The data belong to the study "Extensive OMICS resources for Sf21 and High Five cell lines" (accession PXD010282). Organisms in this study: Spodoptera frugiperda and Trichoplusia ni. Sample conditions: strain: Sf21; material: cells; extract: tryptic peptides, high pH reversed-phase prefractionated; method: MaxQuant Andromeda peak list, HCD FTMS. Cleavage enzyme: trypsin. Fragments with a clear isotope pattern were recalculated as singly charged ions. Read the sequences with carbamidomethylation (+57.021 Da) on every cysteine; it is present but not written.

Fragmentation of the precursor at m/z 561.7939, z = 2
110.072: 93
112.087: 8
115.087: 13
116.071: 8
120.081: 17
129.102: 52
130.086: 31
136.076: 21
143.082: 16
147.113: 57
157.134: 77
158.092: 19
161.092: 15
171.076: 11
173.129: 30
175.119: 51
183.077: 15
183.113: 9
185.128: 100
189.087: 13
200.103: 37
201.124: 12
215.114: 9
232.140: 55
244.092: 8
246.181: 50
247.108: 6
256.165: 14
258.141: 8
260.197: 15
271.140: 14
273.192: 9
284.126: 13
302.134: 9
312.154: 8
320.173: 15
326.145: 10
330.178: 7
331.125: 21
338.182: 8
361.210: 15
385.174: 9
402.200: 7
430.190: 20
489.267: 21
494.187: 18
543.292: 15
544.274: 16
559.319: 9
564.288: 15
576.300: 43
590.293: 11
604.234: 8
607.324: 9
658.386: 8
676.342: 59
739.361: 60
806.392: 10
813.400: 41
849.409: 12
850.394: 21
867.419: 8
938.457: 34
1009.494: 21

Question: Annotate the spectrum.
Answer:
147.11,y1
246.18,y2
361.21,y3
489.27,y5
576.30,y6
739.36,y7
867.42,y8
938.46,y9
1009.49,y10
185.13,b2
256.17,b3
129.10,y1-H2O
130.09,y1-NH3
849.41,y8-H2O
850.39,y8-NH3
157.13,a2
244.09,internal GAD
271.14,internal AAQ
331.13,internal SGAD
136.08,Y immonium

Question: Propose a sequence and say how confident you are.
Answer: IAAQYSGADVK
ID confidence: 0.99

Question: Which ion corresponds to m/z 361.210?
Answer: The peak at m/z 361.210 is assigned to y3, which represents the last 3 residues (DVK), charge 1+.

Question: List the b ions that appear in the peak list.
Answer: b2 and b3.

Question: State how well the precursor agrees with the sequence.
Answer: The m/z should be 561.7931 in theory, so the error is +1.4 ppm.